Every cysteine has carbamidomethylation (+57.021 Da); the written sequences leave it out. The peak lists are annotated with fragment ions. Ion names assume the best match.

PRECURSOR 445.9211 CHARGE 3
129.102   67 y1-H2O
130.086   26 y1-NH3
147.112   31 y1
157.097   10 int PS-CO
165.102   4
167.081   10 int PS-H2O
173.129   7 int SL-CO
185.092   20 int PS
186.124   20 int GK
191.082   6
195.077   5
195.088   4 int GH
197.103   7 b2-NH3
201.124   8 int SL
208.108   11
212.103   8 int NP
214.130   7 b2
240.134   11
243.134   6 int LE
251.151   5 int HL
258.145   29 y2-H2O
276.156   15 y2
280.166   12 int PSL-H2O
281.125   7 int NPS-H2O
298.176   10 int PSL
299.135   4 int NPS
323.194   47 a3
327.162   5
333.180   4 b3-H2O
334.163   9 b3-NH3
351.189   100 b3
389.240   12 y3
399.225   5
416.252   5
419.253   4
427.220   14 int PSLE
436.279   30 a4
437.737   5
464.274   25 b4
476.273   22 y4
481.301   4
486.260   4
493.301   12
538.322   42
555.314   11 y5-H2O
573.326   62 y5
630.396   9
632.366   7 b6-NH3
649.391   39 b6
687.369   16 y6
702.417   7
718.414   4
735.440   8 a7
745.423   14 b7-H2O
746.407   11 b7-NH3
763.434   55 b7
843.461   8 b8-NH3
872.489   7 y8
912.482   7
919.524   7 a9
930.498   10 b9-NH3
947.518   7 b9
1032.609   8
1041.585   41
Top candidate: RGHLGKNPSLEK
Probability: 0.99
Formula: C57H98N20O17
Theoretical neutral mass: 1334.7419 Da
Error: -0.3 ppm
Matched intensity: 81%
Cleavages seen: 9 of 11
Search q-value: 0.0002
Protein match: Large ribosomal subunit protein uL10 (rplp-0, Q93572)
Taxon: Caenorhabditis elegans
Measured neutral mass: 1334.741 Da
Peptide ends: one end was not made by the enzyme

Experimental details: Organism of origin: Caenorhabditis elegans. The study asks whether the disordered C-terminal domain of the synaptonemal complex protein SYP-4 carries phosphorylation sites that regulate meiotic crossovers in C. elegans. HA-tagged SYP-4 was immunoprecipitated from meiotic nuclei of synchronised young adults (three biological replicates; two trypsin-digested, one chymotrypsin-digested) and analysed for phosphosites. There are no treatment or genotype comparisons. Recorded for this sample: strain: syp-4::ha(ie29); gfp::cosa-1(meIs8); genotype: HA-tagged SYP-4, GFP-tagged COSA-1; material: meiotic nuclei from germline; time: young adult (48 hours after L1); medium: peptone-enriched nematode growth medium with E. coli OP50; treatment: bait: anti-HA antibody (SYP-4::HA); extract: anti-HA immunoprecipitation, in-gel digestion. Digestion was done with chymotrypsin.